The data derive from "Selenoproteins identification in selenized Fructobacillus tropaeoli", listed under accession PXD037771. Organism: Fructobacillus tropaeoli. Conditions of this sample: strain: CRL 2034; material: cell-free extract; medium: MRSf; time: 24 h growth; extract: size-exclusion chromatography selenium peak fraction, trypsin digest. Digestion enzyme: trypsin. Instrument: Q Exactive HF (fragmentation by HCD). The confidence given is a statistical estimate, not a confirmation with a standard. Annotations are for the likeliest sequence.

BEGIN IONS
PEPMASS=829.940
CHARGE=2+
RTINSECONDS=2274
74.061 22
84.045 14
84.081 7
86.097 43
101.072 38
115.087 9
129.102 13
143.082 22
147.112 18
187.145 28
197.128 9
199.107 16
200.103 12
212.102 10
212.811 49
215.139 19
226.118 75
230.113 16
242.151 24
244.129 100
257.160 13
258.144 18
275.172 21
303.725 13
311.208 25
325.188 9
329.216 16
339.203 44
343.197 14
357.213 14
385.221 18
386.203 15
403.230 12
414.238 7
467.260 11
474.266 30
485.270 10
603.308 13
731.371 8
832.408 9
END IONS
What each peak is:
  74.061 imm(T)
  84.045 imm(E-H2O)
  84.081 imm(K-NH3)
  86.097 imm(L/I)
  101.072 imm(Q)
  115.087 a2
  129.102 y1-H2O
  143.082 b2
  147.112 y1
  187.145 internal-TL-CO
  197.128 internal-TL-H2O
  200.103 internal-AQ
  212.102 internal-QT-H2O
  215.139 internal-TL
  226.118 b3-H2O
  230.113 internal-QT
  242.151 internal-LQ
  244.129 b3
  257.160 y2-H2O
  258.144 y2-NH3
  275.172 y2
  325.188 internal-TLQ-H2O
  329.216 a4
  339.203 b4-H2O
  343.197 internal-TLQ
  357.213 b4
  385.221 y3-H2O
  386.203 y3-NH3
  403.230 y3
  467.260 b5-H2O
  474.266 y4
  485.270 b5
  603.308 y5
  731.371 y6
  832.408 y7
Call: AATLQTQLTQEAQQK (confidence 99%)
Mods: none
Chemical formula: C69H119N21O26
Intensity explained: 87%
Cleavages seen: 11 of 14
Stretches of unproven order: T6-L8